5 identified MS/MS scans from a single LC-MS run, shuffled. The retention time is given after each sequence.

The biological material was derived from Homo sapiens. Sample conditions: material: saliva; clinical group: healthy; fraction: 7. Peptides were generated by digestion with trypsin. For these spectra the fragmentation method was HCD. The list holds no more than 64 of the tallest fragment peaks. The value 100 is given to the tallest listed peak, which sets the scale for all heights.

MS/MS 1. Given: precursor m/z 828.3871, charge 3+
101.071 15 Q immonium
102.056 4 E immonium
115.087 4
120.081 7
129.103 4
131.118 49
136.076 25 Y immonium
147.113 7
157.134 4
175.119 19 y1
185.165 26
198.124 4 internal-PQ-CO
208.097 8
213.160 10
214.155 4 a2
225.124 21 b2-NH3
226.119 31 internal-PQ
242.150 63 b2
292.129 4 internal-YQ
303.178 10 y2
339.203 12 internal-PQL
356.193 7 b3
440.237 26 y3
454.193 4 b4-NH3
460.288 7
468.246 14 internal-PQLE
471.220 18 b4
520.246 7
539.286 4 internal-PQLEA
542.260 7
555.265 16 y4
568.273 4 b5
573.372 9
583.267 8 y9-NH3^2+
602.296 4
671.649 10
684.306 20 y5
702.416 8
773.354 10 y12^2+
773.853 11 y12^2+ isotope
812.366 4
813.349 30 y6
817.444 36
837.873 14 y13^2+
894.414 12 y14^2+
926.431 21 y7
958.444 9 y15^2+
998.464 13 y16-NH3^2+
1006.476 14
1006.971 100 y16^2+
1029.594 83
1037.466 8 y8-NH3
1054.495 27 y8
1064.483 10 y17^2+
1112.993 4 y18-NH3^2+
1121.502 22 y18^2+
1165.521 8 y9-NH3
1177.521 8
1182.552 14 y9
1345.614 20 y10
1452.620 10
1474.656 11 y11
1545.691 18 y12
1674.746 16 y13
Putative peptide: LQNDPQLEAEYQQLQ[Deamidated]EDHQR
Chance of being right: 99%
Alternative assignments: none in contention
Recorded at 76.9 min

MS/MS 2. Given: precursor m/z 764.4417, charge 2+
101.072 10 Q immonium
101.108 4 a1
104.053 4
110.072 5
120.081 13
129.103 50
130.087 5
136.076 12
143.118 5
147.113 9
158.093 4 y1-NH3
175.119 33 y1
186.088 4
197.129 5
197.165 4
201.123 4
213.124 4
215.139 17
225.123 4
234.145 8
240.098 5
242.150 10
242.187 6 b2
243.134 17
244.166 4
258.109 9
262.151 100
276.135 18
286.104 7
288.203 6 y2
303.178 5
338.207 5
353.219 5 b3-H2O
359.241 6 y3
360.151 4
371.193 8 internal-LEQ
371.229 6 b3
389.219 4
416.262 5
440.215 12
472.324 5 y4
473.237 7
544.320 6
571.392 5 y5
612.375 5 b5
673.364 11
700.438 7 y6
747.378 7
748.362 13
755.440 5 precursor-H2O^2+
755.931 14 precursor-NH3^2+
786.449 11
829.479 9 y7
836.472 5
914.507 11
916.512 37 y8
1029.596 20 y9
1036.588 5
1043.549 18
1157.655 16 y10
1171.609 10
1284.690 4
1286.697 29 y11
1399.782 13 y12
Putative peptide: KLEQLSEEVLAIR
Chance of being right: 99%
Alternative assignments: none in contention
Recorded at 85.1 min

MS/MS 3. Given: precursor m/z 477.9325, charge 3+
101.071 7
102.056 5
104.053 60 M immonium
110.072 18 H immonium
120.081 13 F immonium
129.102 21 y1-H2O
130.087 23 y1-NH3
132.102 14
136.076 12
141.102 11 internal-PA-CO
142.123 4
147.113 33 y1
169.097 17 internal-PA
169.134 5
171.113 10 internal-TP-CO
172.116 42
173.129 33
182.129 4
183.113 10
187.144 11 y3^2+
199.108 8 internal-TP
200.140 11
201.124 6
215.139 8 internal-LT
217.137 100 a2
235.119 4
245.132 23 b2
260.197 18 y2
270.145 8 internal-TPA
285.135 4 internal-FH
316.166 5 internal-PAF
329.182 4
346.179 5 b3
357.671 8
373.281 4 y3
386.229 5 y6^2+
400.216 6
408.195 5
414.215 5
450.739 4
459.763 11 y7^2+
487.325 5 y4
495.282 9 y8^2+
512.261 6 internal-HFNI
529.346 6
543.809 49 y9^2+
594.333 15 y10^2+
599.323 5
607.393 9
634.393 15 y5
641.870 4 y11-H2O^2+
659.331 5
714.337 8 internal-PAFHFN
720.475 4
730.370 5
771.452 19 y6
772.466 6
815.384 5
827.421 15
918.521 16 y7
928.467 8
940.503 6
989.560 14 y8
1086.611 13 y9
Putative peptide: MLTPAFHFNILK
Chance of being right: 99%
Alternative assignments: none in contention
Recorded at 95.4 min

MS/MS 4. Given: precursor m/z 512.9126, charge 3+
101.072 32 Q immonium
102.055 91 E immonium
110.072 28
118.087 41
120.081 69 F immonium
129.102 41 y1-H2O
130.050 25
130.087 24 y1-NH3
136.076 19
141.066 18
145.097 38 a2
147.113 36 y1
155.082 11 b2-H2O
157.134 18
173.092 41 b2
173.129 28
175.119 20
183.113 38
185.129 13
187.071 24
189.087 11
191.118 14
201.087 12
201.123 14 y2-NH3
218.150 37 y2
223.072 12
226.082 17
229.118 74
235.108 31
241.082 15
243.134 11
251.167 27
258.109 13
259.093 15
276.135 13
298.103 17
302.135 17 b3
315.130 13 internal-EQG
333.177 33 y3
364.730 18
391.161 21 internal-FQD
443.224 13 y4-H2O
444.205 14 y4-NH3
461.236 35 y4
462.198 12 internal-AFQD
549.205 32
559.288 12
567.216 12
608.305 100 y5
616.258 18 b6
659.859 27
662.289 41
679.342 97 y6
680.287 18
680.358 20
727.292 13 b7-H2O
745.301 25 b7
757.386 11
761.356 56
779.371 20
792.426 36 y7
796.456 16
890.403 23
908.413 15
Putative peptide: TAEEQGELAFQDAK
Chance of being right: 99%
Alternative assignments: none in contention
Recorded at 56.6 min

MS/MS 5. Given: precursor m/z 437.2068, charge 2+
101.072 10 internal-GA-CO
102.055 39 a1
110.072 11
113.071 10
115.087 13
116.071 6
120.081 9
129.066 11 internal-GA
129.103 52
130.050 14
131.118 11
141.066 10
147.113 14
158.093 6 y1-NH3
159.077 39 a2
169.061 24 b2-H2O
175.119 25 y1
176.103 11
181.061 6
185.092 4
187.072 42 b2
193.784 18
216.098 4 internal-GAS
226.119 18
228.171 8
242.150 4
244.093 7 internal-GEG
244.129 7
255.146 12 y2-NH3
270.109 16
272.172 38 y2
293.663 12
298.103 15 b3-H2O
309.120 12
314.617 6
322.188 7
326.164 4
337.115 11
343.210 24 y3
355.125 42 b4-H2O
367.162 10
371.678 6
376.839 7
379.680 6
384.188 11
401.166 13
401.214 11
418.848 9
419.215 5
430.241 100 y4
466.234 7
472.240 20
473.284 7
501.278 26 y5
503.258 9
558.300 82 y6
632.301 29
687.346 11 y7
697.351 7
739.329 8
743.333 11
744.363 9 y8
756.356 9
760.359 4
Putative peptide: EGEGASAPR
Chance of being right: 99%
Alternative assignments: none in contention
Recorded at 10.9 min